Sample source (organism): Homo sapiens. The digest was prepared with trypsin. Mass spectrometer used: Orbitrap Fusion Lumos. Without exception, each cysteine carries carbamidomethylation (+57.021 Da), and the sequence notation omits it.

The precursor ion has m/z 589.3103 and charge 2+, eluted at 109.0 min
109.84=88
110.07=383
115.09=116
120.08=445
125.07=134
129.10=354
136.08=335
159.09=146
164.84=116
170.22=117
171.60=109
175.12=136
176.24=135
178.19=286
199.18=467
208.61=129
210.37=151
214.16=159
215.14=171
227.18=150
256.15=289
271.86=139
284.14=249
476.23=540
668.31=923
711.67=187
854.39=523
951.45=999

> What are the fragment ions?
175.12 → y1
668.31 → y5
854.39 → y6
951.45 → y7
476.23 → y7++
227.18 → b2
199.18 → a2
256.15 → PW-CO internal
284.14 → PW internal
136.08 → Imm-Y
159.09 → Imm-W

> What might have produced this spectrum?
ILPWSWYGR, 99%

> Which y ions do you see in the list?
y1, y5, y6 and y7.

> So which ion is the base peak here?
At m/z 951.45: y7, corresponding to the last 7 residues (PWSWYGR), charge 1+.

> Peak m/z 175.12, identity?
The m/z 175.12 peak is y1, meaning the last residue (R), charge 1+.